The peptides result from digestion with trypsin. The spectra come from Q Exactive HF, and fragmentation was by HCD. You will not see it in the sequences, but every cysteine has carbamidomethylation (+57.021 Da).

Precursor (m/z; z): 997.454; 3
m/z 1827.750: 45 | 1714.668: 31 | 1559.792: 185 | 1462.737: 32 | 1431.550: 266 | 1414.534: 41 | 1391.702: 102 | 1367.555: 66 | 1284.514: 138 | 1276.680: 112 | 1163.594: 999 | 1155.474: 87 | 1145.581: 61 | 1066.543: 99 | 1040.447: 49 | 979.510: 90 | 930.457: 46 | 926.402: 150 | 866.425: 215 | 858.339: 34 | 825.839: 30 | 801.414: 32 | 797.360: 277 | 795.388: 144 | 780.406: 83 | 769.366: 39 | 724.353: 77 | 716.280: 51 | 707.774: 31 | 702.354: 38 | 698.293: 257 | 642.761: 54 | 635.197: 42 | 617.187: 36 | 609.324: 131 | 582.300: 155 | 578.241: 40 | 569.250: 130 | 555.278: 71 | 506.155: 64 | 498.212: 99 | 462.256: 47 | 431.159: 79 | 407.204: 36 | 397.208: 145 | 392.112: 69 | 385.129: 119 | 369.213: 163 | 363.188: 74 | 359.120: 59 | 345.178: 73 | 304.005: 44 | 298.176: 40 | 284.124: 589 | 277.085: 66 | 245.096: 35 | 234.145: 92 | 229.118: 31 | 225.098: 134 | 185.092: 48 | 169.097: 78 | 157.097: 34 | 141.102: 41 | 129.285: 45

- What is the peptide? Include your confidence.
  SHCIAEVENDEM[+15.9949]PADLPSLAADFVESK, probability 0.99

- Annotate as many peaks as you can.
  y11 1163.594, PAD internal 284.124, b7 797.360, b12 1431.550, b6 698.293, y8 866.425, y15 1559.792, PSLA internal 369.213, y11++ 582.300, b8 926.402, PADL internal 397.208, y7 795.388, b11 1284.514, b2 225.098, y5 609.324, b5 569.250, b3 385.129, y12 1276.680, y13 1391.702, b4 498.212, y10 1066.543, y2 234.145, y9 979.510, b10 1155.474, y15++ 780.406, M[+15.9949]PAD internal 431.159, PA internal 169.097, y6 724.353, y3 363.188, y3-H2O 345.178, PSLAAD internal 555.278, DEM[+15.9949] internal 392.112, EM[+15.9949] internal 277.085, b12-CH4SO 1367.555, NDEM[+15.9949] internal 506.155, y11-H2O 1145.581, END internal 359.120, b11++ 642.761, b12++ 716.280, b9 1040.447, PS internal 185.092, y4 462.256, b16 1827.750, PA-CO internal 141.102, b12-NH3 1414.534, LPS internal 298.176, b10++ 578.241, a7 769.366, M[+15.9949]P internal 245.096, PS-CO internal 157.097, y14 1462.737, b15 1714.668, EV internal 229.118

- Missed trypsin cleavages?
  The peptide contains none.

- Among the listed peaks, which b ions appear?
  b2, b3, b4, b5, b6, b7, b8, b9, b10, b11, b12, b15 and b16.

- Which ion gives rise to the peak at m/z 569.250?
  Identity of m/z 569.250: b5 - the first 5 residues (SHCIA), charge 1+.

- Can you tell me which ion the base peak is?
  The ion at m/z 1163.594 is y11, corresponding to the last 11 residues (PSLAADFVESK), charge 1+.